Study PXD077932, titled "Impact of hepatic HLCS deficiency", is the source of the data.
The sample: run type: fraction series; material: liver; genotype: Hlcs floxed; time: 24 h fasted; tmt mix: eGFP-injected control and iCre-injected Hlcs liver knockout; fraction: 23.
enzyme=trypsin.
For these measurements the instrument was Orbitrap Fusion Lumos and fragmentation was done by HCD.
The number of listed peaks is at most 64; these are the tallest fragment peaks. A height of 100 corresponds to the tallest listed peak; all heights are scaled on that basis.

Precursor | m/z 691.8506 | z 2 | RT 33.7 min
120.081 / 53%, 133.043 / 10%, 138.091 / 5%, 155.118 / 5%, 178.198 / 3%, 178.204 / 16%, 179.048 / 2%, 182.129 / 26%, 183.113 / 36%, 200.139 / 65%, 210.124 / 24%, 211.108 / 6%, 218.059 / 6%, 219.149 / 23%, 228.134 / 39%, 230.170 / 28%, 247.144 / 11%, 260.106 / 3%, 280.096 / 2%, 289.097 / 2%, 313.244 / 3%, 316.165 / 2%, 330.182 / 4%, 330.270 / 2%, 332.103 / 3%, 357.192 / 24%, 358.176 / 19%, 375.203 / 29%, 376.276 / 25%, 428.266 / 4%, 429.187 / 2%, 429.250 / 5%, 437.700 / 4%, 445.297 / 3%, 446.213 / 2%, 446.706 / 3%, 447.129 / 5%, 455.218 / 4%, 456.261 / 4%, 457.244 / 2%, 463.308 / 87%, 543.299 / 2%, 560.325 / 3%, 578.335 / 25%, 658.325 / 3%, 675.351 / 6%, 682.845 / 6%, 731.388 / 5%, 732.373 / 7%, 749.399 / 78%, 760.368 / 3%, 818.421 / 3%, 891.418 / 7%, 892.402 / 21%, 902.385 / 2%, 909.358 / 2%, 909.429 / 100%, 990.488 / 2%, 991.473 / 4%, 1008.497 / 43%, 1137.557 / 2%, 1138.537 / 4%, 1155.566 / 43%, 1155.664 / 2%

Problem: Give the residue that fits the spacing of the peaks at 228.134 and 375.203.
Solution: The step is 147.069; phenylalanine (F) has residue mass 147.068 and matches it.

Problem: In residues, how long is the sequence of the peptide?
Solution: Residue count: 10.

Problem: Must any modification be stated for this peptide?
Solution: Yes, it has carbamidomethylation on C5 and a TMT 6/10/11-plex tag on K10.

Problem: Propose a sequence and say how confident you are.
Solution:
* QVFVC(cam)GNDSK(tmt) (prob. 99%)

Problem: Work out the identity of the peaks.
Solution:
mz,ion
120.081,F immonium
133.043,C(cam) immonium
200.139,a2
210.124,b2-H2O
211.108,b2-NH3
218.059,internal-C(cam)G
219.149,internal-VF-CO
228.134,b2
230.170,tag ion
247.144,internal-VF
260.106,internal-VC(cam)
332.103,internal-C(cam)GN
357.192,b3-H2O
358.176,b3-NH3
375.203,b3
376.276,y1
445.297,y2-H2O
446.213,y6-H2O 2+
446.706,y6-NH3 2+
447.129,internal-C(cam)GND
455.218,y6 2+
456.261,b4-H2O
457.244,b4-NH3
463.308,y2
560.325,y3-H2O
578.335,y3
675.351,y4-NH3
682.845,precursor-H2O 2+
731.388,y5-H2O
732.373,y5-NH3
749.399,y5
891.418,y6-H2O
892.402,y6-NH3
902.385,b8-H2O
909.429,y6
990.488,y7-H2O
991.473,y7-NH3
1008.497,y7
1137.557,y8-H2O
1138.537,y8-NH3
1155.566,y8

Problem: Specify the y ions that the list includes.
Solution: y1, y2, y3, y5, y6, y7 and y8.

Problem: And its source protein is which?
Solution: Metalloreductase STEAP4 (Steap4, Q923B6), residues 152 to 161.

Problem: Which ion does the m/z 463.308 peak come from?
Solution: At m/z 463.308 the ion is y2, which denotes the last 2 residues (SK), charge 1+.

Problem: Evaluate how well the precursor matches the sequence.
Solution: m/z calculated: 691.8504. Resulting error: +0.3 ppm.